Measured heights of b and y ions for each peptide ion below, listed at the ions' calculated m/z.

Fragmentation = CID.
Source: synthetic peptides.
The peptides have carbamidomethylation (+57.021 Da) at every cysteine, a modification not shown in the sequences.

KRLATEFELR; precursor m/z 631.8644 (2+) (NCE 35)
```text
  285.203	6 b2
  288.203	73 y2
  398.287	2 b3
  469.325	2 b4
  488.267	3 b8^2+
  544.809	5 b9^2+
  564.314	25 y4
  567.817	35 y9^2+
  570.372	3 b5
  693.357	3 y5
  699.415	25 b6
  794.404	5 y6
  846.483	5 b7
  865.441	10 y7
  975.526	100 b8
  978.525	32 y8
  1088.610	16 b9
  1134.627	5 y9
```

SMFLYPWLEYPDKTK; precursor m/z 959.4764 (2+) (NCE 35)
```text
  366.148	11 b3
  376.255	2 y3
  479.232	8 b4
  588.335	8 y5
  638.832	5 y10^2+
  642.296	5 b5
  720.364	6 y11^2+
  739.348	2 b6
  751.398	13 y6
  776.906	4 y12^2+
  835.900	1 b13^2+
  850.440	12 y13^2+
  880.441	8 y7
  886.424	2 b14^2+
  915.960	10 y14^2+
  925.428	2 b7
  993.525	6 y8
  1038.512	3 b8
  1167.554	4 b9
  1179.604	4 y9
  1276.657	100 y10
  1330.618	5 b10
  1439.721	18 y11
  1552.805	3 y12
  1771.840	1 b14
```

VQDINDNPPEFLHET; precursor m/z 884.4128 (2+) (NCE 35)
```text
  343.161	5 b3
  386.167	4 y3
  456.245	3 b4
  499.251	3 y4
  570.288	2 b5
  646.320	11 y5
  685.315	9 b6
  760.362	3 b13^2+
  770.849	1 y13^2+
  775.362	2 y6
  799.358	20 b7
  824.884	10 b14^2+
  834.879	3 y14^2+
  872.415	11 y7
  896.411	2 b8
  969.468	100 y8
  1083.510	20 y9
  1122.506	5 b10
  1198.537	6 y10
  1269.575	3 b11
  1312.580	18 y11
  1382.659	4 b12
  1425.664	3 y12
  1540.691	10 y13
```

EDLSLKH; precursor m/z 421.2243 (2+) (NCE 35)
```text
  156.077	100 y1
  242.648	11 y4^2+
  245.077	27 b2
  284.172	22 y2
  299.190	78 y5^2+
  343.690	2 b6^2+
  356.703	42 y6^2+
  358.161	7 b3
  397.256	25 y3
  445.193	4 b4
  484.288	56 y4
  558.277	15 b5
  597.372	40 y5
  686.372	20 b6
  712.399	5 y6
```

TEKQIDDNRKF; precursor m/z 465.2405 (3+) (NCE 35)
```text
  166.086	8 y1
  231.098	14 b2
  282.666	64 y4^2+
  294.181	2 y2
  300.671	1 b5^2+
  340.180	63 y5^2+
  358.185	5 b6^2+
  359.193	4 b3
  397.693	10 y6^2+
  415.698	2 b7^2+
  450.282	58 y3
  454.235	13 y7^2+
  487.251	6 b4
  518.265	18 y8^2+
  550.770	3 b9^2+
  564.325	10 y4
  582.312	100 y9^2+
  600.335	7 b5
  614.818	31 b10^2+
  646.833	15 y10^2+
  679.352	9 y5
  715.362	24 b6
  794.379	7 y6
  830.389	13 b7
  907.463	2 y7
```

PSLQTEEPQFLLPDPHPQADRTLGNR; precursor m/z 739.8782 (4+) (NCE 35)
```text
  426.235	2 b4
  454.573	8 y12^3+
  525.266	17 y14^3+
  562.961	6 y15^3+
  564.299	6 y10^2+
  600.655	2 y16^3+
  649.678	4 y17^3+
  656.325	3 b6
  681.355	39 y12^2+
  716.416	2 y6
  724.715	7 y19^3+
  767.729	2 y20^3+
  785.368	6 b7
  787.395	100 y14^2+
  843.937	18 y15^2+
  882.420	1 b8
  887.112	1 y23^3+
  900.479	9 y16^2+
  915.457	1 b16^2+
  924.807	3 y24^3+
  974.013	5 y17^2+
  1010.479	8 b9
  1157.547	8 b10
  1270.631	4 b11
  1383.715	2 b12
```